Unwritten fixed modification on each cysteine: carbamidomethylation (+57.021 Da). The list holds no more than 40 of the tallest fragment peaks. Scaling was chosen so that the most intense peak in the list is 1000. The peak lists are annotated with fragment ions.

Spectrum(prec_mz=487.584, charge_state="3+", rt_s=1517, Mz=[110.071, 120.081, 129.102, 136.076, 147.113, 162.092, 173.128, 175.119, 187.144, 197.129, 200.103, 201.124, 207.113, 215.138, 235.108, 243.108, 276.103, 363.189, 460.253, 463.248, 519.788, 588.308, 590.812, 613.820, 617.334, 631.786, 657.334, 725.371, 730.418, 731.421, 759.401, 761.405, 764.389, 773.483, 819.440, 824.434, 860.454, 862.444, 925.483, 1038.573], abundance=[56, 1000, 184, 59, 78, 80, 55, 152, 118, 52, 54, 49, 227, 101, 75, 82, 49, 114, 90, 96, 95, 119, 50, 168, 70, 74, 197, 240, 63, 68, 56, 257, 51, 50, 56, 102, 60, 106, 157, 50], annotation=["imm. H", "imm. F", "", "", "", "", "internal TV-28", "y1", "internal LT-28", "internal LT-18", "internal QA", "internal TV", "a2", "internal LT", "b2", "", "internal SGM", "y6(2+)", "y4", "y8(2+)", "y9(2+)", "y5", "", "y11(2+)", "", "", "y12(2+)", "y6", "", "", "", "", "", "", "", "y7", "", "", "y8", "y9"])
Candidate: FSGMLTVHQAVDR, almost certain, 99%
PTMs: none
Theoretical neutral mass: 1459.7242 Da
Share of listed intensity explained: 70%
Neutral mass: 1459.730 Da

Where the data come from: Species: Scophthalmus maximus. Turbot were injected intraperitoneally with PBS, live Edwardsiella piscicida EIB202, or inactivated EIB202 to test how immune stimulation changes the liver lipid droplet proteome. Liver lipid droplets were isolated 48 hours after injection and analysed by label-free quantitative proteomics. The sample: material: liver lipid droplets; time: 48 hours post-injection; treatment: PBS injection (control). Proteins were proteolysed with trypsin. The spectra come from Q Exactive HF, and fragmentation was by HCD.